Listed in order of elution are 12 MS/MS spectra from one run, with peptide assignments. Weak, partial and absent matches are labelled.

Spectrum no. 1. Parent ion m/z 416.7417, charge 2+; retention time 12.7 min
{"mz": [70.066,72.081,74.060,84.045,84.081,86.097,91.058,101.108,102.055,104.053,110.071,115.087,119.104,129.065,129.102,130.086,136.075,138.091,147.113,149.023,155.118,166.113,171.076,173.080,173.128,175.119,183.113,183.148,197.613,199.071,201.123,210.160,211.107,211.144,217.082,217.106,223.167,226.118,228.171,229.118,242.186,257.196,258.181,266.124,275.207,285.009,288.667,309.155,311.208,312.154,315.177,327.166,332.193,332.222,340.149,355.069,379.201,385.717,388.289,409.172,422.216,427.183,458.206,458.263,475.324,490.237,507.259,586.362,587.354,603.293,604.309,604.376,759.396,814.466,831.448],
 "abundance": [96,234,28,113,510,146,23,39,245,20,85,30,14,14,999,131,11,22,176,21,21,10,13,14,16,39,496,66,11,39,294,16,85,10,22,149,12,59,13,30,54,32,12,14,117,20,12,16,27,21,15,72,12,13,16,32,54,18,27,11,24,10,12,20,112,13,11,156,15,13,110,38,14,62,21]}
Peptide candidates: {"EVESLKK": "fairly high"}
Error: -1.6 ppm | Order taken from the database: E1-V2
Explained peaks: 72.081: V immonium | 84.045: E-H2O immonium | 84.081: K-NH3 immonium | 86.097: L/I immonium | 101.108: K immonium | 102.055: a1 | 129.102: y1-H2O | 130.086: y1-NH3 | 147.113: y1 | 201.123: a2 | 211.107: b2-H2O | 229.118: b2 | 257.196: y2-H2O | 258.181: y2-NH3 | 275.207: y2 | 340.149: b3-H2O | 388.289: y3 | 427.183: b4-H2O | 458.263: internal-ESLK | 475.324: y4

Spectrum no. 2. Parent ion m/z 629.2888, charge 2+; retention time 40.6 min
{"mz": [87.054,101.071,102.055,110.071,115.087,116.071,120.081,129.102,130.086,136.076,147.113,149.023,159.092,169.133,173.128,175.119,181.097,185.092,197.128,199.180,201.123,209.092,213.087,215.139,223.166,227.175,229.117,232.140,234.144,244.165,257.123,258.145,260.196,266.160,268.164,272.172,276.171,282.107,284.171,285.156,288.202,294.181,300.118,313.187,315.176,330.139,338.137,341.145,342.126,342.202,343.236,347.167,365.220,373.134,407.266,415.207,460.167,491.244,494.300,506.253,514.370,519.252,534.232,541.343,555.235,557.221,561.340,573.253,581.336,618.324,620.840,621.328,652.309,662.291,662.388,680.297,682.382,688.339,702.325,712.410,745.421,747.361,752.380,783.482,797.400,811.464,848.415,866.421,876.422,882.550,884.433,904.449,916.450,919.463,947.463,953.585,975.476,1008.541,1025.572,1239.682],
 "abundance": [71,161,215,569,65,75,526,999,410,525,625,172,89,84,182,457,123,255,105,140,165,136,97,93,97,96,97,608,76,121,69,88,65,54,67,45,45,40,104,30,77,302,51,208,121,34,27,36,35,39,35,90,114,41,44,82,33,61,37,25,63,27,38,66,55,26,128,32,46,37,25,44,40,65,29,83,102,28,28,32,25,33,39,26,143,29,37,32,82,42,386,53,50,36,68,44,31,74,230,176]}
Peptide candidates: none found

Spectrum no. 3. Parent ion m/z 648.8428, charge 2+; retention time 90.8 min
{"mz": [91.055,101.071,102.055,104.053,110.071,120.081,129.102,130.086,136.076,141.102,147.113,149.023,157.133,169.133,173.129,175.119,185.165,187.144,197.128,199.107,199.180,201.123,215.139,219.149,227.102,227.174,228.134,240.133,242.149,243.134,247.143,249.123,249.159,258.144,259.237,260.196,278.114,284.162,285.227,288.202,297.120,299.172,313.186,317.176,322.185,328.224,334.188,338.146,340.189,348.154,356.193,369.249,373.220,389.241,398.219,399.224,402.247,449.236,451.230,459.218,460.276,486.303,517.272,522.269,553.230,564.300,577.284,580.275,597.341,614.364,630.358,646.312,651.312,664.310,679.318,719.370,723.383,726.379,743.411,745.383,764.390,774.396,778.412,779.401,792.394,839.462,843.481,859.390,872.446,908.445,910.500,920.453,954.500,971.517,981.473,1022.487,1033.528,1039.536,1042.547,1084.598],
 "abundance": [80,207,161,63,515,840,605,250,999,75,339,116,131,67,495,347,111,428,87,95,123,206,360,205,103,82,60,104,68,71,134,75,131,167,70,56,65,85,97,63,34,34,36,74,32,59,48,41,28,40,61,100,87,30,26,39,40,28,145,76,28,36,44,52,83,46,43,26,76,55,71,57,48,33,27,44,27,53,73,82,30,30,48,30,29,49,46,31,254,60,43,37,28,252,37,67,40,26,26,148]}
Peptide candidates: {"SGLQ(+0.98)AIEHAIEK": "fairly high"}
Error: -0.8 ppm | Order taken from the database: S1-L3, I10-E11
Explained peaks: 102.055: E immonium | 110.071: H immonium | 129.102: y1-H2O | 130.086: y1-NH3 | 147.113: y1 | 240.133: b3-H2O | 258.144: b3 | 389.241: y3 | 460.276: y4 | 597.341: y5 | 726.379: y6 | 839.462: y7 | 908.445: b9 | 910.500: y8 | 1039.536: y9

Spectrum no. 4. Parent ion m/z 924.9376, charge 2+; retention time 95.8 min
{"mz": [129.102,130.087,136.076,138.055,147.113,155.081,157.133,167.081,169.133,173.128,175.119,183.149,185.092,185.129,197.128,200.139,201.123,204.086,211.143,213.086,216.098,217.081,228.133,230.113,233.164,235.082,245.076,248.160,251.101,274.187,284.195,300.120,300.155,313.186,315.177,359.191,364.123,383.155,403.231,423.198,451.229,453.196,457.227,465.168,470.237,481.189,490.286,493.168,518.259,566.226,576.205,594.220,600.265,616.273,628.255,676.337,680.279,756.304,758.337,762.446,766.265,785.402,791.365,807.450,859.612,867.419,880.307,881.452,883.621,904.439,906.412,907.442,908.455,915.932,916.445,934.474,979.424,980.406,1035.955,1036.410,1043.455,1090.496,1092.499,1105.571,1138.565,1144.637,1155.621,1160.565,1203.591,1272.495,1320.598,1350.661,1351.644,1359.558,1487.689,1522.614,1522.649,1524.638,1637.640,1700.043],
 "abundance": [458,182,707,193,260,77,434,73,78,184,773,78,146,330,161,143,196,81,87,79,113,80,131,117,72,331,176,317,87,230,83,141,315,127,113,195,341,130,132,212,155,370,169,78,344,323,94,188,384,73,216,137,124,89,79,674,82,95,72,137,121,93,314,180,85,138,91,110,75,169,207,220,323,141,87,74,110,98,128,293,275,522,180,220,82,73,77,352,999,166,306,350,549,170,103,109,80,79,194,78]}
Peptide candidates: {"QTMHFLGEAVTDDEVR selected as M+1": "high"}
Order taken from the database: Q1-T2, G7-E8, A9-D12
Explained peaks: 175.119: y1 | 213.086: b2-NH3 | 230.113: b2 | 274.187: y2 | 300.155: internal-LGE | 403.231: y3 | 481.189: b4-NH3 | 518.259: y4 | 628.255: b5-NH3 | 904.439: y8 | 915.932: precursor-NH3(2+) | 1090.496: y10 | 1203.591: y11 | 1350.661: y12 | 1487.689: y13

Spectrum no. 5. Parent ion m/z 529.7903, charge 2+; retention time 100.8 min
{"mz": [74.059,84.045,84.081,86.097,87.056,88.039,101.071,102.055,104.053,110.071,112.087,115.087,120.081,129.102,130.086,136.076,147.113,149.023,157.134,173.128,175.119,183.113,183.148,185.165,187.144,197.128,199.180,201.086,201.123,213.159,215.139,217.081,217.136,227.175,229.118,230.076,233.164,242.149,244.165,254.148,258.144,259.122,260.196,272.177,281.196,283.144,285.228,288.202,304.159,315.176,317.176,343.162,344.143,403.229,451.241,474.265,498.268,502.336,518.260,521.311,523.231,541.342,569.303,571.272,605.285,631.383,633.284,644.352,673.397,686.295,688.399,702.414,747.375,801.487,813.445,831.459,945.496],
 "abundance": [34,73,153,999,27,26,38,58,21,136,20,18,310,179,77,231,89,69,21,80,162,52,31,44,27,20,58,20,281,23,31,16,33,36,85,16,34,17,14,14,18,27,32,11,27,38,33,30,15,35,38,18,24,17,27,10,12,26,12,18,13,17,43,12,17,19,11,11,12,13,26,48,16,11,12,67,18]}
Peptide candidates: no reliable match

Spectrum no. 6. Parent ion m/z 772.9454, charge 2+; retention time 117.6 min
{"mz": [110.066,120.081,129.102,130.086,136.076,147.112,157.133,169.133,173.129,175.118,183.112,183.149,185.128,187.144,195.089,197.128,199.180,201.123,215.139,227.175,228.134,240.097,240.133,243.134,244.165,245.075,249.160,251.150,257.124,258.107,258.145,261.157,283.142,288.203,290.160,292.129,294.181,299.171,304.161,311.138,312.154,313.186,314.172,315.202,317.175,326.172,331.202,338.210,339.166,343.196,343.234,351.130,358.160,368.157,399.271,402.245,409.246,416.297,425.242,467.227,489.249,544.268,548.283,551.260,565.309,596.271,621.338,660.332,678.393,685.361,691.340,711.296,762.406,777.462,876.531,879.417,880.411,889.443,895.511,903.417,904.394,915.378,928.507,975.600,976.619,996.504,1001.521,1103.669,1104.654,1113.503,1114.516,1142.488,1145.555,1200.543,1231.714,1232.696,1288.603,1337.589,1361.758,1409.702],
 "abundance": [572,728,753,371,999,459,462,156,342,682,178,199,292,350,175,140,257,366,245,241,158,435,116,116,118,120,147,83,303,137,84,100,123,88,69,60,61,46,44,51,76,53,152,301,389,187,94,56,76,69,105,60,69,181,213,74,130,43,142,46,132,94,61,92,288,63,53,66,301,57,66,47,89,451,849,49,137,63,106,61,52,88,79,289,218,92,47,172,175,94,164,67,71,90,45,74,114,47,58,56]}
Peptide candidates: {"AIEQQVVVIYAGVR": "high"}
Error: +2.6 ppm | Cleavage: one end was not made by the enzyme | Order taken from the database: A1-I2, A11-V13
Explained peaks: 136.076: Y immonium | 157.133: a2 | 175.118: y1 | 185.128: b2 | 228.134: internal-AGV | 292.129: internal-YAG | 314.172: b3 | 402.245: y4 | 548.283: y5-NH3 | 565.309: y5 | 678.393: y6 | 777.462: y7 | 876.531: y8 | 975.600: y9 | 1231.714: y11

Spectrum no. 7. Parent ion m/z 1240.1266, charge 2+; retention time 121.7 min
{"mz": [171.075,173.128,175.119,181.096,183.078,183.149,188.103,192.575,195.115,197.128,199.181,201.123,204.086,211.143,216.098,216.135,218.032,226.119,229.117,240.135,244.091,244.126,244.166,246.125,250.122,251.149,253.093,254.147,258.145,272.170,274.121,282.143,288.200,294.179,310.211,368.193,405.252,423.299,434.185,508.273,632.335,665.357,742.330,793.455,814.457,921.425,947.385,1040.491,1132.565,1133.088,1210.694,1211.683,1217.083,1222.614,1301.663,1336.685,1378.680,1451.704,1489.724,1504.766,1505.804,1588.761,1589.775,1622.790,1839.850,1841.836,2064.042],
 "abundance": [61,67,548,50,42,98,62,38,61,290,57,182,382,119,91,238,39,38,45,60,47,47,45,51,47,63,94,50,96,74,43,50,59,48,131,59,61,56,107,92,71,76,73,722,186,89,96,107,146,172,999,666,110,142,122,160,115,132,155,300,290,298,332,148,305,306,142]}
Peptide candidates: {"NTPVLLHDHDEWLDKTEFLR selected as M+1": "fairly high"}
Order taken from the database: N1-T2, P3-D8, E11-D14, T16-F18
Explained peaks: 175.119: y1 | 188.103: a2 | 216.098: b2 | 288.200: y2 | 310.211: internal-PVL | 508.273: b5-NH3 | 665.357: y5 | 793.455: y6 | 1336.685: y10 | 1451.704: y11 | 1588.761: y12 | 1589.775: y12+i

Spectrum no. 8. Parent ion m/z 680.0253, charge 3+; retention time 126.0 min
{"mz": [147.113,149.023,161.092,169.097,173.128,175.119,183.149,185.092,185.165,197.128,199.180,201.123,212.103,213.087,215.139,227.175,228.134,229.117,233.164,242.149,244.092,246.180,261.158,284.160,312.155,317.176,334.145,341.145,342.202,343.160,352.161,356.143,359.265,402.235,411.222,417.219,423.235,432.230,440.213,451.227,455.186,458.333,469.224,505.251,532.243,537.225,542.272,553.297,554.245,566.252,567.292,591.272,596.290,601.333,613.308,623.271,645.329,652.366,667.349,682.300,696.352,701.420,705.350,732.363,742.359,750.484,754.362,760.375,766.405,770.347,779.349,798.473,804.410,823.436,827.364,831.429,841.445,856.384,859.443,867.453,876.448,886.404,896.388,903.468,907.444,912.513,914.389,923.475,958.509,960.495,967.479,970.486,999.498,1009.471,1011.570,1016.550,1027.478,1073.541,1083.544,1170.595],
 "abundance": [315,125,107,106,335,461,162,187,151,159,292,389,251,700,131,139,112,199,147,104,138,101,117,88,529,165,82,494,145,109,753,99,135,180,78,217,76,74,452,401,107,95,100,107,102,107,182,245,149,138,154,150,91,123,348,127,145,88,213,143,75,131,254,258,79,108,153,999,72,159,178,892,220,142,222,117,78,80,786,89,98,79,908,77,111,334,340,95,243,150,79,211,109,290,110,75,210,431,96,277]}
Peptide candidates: {"VDHVN(+0.98)GFGSIVNPNEVLVK": "high"}
Error: +0.5 ppm | Order taken from the database: V1-H3, N14-E15
Explained peaks: 147.113: y1 | 246.180: y2 | 334.145: b3-H2O | 341.145: internal-PNE | 342.202: y6-H2O(2+) | 343.160: internal-NEV | 352.161: b3 | 359.265: y3 | 423.235: a4 | 440.213: internal-PNEV | 451.227: b4 | 455.186: internal-NPNE | 458.333: y4 | 553.297: internal-PNEVL | 566.252: b5 | 623.271: b6 | 652.366: internal-PNEVLV | 701.420: y6 | 770.347: b7 | 798.473: y7 | 827.364: b8 | 886.404: a9 | 896.388: b9-H2O | 903.468: y17-H2O(2+) | 912.513: y8 | 914.389: b9 | 1009.471: b10-H2O | 1011.570: y9 | 1027.478: b10

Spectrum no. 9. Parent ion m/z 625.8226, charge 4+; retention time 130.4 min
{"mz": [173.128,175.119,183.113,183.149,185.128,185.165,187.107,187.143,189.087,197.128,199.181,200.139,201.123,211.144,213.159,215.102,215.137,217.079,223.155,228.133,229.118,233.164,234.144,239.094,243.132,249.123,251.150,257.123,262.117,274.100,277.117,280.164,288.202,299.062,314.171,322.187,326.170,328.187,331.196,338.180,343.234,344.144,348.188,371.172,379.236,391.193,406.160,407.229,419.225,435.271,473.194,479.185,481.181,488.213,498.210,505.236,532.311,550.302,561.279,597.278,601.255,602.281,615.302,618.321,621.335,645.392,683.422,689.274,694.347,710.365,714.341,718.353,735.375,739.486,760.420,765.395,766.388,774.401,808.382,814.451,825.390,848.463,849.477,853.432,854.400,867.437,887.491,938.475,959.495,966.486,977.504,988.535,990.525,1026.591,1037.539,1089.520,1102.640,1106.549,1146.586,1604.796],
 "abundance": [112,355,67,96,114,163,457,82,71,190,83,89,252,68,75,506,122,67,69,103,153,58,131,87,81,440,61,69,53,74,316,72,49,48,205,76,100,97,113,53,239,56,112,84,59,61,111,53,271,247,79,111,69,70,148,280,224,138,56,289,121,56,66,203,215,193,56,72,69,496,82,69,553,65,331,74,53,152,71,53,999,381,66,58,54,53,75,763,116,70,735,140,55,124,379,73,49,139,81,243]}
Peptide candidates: {"LPVEVMSTHHAIGTFNFLNSER selected as M+1": "medium"}
Explained peaks: 175.119: y1 | 183.149: a2 | 211.144: b2 | 391.193: y3 | 488.213: y4-NH3 | 505.236: y4 | 618.321: y5 | 765.395: y6

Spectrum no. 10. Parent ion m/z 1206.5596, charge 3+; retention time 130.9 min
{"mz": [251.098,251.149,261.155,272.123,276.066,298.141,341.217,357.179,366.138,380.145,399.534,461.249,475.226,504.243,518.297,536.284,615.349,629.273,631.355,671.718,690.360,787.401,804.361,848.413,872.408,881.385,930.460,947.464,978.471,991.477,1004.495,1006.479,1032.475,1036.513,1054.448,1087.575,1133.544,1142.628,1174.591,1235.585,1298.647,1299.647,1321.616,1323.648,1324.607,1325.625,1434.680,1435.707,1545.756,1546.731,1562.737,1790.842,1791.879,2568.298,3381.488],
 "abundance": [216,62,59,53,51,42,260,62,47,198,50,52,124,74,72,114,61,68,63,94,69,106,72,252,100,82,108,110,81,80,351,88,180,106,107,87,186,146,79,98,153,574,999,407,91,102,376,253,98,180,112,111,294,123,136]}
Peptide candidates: {"LENFYHLDKENDSSSC(+57.02)LQISTEGVSNELTER selected as M+3": "medium", "LENFYHLDKEN(+0.98)DSSSC(+57.02)LQISTEGVSNELTER selected as M+2": "very low"}
Explained peaks for the leading candidate: 357.179: b3 | 504.243: b4 | 518.297: y4 | 804.361: b6 | 848.413: y7 | 881.385: b15-H2O(2+) | 930.460: y8-NH3 | 947.464: y8 | 1004.495: y9 | 1032.475: b8 | 1133.544: y10 | 1321.616: y12 | 1434.680: y13 | 1545.756: y14-NH3 | 1562.737: y14

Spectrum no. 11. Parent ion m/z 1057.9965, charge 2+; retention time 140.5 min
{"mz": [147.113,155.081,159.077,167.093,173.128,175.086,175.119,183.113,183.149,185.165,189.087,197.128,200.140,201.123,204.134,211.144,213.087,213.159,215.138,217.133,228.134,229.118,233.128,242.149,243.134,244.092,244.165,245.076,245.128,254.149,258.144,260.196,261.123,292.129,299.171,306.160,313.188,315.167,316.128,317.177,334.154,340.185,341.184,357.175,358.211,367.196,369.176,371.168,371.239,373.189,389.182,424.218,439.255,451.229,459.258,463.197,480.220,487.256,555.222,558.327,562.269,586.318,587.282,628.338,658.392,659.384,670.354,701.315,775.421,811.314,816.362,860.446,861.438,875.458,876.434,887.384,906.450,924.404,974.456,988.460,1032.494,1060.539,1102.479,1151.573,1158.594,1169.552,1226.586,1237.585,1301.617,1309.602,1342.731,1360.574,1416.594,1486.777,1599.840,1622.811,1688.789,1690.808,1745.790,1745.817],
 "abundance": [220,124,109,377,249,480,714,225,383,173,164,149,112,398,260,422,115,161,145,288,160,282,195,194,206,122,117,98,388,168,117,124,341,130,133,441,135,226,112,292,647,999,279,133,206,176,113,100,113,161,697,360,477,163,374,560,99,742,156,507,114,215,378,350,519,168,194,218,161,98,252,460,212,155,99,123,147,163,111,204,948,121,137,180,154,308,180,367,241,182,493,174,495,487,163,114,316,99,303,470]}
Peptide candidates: {"FPLEVLGPC(+57.02)NTAN(+0.98)NYGYGK": "medium", "FPLEVLGPC(+57.02)NTANN(+0.98)YGYGK": "very low"}
Explained peaks for the leading candidate: 147.113: y1 | 204.134: y2 | 217.133: a2 | 245.128: b2 | 358.211: b3 | 367.196: y3 | 424.218: y4 | 459.258: a4 | 487.256: b4 | 558.327: a5 | 586.318: b5 | 587.282: y5 | 701.315: y6 | 816.362: y7 | 887.384: y8 | 1102.479: y10 | 1416.594: y13

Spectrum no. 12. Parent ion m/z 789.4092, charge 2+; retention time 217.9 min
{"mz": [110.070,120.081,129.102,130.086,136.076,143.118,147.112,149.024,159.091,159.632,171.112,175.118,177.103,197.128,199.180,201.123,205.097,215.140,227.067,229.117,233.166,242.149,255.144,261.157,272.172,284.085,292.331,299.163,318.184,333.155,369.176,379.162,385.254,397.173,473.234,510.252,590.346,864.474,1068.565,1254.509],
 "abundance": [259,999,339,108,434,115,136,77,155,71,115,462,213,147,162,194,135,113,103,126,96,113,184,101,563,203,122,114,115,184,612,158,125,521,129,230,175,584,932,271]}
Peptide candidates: {"EN(-17.03)GILGFFQGFIPR": "medium"}
Explained peaks: 120.081: F immonium | 143.118: internal-GI-CO | 171.112: internal-GI | 175.118: y1 | 177.103: internal-GF-CO | 205.097: internal-GF | 227.067: b2 | 233.166: internal-FI-CO | 255.144: y2-NH3 | 261.157: internal-FI | 272.172: y2 | 284.085: b3 | 318.184: internal-LGF | 333.155: internal-FQG | 369.176: a4 | 379.162: b4-H2O | 385.254: y3 | 397.173: b4 | 510.252: b5 | 864.474: y7 | 1068.565: y9

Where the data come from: The sample originates from Schistosoma mansoni. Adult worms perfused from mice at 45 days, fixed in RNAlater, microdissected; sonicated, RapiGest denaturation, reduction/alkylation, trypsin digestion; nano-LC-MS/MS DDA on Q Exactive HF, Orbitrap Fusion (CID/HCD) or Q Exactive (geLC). Sample details: material: male head; time: adult, 45 days after mouse infection; sex: male. Protease used: trypsin.